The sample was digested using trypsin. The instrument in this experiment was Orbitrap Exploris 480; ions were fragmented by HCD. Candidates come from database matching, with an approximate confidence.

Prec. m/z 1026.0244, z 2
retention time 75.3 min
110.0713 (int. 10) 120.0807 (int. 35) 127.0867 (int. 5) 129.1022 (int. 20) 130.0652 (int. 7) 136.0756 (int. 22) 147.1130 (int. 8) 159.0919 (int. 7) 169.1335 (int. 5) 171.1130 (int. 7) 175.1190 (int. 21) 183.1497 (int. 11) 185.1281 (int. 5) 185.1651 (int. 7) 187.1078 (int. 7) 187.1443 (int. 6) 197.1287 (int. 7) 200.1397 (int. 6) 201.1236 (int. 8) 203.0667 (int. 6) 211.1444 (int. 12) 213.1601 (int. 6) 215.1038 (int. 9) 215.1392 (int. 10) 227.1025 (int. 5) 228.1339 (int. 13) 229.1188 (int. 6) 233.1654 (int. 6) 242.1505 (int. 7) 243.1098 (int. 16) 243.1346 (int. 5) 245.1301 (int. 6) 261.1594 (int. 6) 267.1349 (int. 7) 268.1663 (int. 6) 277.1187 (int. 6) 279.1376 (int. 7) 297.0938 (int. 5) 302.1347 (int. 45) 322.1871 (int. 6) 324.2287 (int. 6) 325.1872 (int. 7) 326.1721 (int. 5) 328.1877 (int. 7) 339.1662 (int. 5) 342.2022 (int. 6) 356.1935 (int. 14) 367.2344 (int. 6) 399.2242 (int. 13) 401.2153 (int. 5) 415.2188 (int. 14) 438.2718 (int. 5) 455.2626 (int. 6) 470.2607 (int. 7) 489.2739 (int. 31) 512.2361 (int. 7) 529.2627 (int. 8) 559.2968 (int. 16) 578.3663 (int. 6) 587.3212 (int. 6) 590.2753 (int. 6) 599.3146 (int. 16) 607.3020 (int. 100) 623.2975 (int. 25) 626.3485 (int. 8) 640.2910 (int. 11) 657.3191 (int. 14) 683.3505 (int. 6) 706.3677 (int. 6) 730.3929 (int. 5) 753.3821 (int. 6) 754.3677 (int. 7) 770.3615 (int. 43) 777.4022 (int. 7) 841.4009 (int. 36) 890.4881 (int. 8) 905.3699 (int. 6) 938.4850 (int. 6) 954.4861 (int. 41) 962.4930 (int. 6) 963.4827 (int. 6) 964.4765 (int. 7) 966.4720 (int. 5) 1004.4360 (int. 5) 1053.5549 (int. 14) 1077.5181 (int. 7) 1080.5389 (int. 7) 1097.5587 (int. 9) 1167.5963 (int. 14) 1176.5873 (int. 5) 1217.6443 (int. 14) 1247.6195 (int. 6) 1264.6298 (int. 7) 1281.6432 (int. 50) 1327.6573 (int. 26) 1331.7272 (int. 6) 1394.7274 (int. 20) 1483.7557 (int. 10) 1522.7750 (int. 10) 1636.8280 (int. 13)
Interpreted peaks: 120.0807 is imm F; 175.1190 is y1; 203.0667 is b2; 302.1347 is b3; 322.1871 is y2; 328.1877 is internal DVI; 356.1935 is internal INQ; 415.2188 is b4; 455.2626 is internal VINQ; 512.2361 is b5-NH3; 529.2627 is b5; 559.2968 is y5-CH4SO; 623.2975 is y5; 640.2910 is b6-NH3; 657.3191 is b6; 706.3677 is y6-CH4SO; 753.3821 is b7-NH3; 770.3615 is y6; 777.4022 is y7-CH4SO; 841.4009 is y7; 890.4881 is y8-CH4SO; 954.4861 is y8; 1053.5549 is y9; 1080.5389 is b10-NH3; 1097.5587 is b10; 1167.5963 is y10; 1217.6443 is y11-CH4SO; 1281.6432 is y11; 1394.7274 is y12; 1522.7750 is y13; 1636.8280 is y14
Proposed peptides:
#1 SDVINQINNVLAFPGM(ox)FR - 0.99
Molecular formula: C91H143N25O27S
Monoisotopic mass: 2050.0306 Da
Error: +1.8 ppm
Cleavages seen: 14 of 17
Neutral mass: 2050.034 Da
Stretches of unproven order: S1-D2, P14-M16